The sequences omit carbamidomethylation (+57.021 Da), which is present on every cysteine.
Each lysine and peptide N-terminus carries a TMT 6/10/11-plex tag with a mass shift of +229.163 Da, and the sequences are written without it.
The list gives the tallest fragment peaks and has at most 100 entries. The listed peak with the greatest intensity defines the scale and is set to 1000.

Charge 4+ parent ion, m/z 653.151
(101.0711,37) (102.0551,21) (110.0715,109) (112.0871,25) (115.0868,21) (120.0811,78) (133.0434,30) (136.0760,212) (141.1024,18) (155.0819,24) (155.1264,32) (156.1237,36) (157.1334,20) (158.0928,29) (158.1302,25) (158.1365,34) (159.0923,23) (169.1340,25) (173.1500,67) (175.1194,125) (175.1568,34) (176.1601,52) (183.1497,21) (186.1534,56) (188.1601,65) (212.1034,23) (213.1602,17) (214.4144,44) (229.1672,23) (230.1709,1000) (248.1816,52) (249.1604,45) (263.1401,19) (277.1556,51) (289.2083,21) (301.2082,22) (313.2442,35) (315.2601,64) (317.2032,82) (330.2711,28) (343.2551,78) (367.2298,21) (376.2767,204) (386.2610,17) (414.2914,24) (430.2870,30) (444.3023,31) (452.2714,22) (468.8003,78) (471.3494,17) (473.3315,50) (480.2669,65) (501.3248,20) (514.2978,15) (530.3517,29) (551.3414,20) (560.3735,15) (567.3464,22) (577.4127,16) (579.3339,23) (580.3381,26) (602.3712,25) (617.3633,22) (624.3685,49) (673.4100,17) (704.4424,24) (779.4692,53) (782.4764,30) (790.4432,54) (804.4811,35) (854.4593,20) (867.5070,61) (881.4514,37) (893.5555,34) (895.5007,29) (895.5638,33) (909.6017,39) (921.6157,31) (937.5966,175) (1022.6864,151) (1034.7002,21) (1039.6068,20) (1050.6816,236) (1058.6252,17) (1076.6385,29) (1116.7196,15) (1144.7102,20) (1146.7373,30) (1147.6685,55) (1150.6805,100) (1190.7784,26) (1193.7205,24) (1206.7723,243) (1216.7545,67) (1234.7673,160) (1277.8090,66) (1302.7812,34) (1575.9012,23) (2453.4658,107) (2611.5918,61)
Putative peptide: LTGTANKASLCISTKK
Match probability: 0.90
Modifications: only the fixed ones
Molecular formula: C103[13C]16H209N25[15N]4O32S
Intensity explained: 28%
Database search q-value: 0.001
Source protein: Poly [ADP-ribose] polymerase 1 (PARP1, P09874)
Protein positions: 419-434
Precursor neutral mass: 2608.575 Da
Residues the ladder does not order: N6-K7, A8-S9, L10-C11, S13-K15
Ions assigned:
- 133.0434: imm(C(cam))
- 230.1709: cleaved tag
- 315.2601: a1
- 343.2551: b1
- 376.2767: y1
- 444.3023: b2
- 473.3315: a3
- 501.3248: b3
- 602.3712: b4
- 673.4100: b5
- 921.6157: y4
- 1034.7002: y5
- 1116.7196: a7
- 1144.7102: b7
- 1302.7812: b9
- 1575.9012: b11

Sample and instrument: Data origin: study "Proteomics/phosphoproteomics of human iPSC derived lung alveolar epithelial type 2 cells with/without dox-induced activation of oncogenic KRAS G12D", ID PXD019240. The sample was sourced from Homo sapiens. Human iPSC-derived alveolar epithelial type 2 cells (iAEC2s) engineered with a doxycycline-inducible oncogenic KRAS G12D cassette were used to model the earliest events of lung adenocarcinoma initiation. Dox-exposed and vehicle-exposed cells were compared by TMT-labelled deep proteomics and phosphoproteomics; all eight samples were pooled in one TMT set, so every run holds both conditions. Experimental condition: strain: iPSC line with NKX2-1 GFP and SFTPC tdTomato reporters; material: iPSC-derived alveolar epithelial type 2 cells; genotype: doxycycline-inducible KRAS G12D in AAVS1; extract: whole proteome; tmt mix: doxycycline vs vehicle. For digestion, trypsin was used. Instrument used: Q Exactive HF-X. These are deconvoluted peaks, so an ion of higher charge, the precursor included, can appear at its 1+ m/z.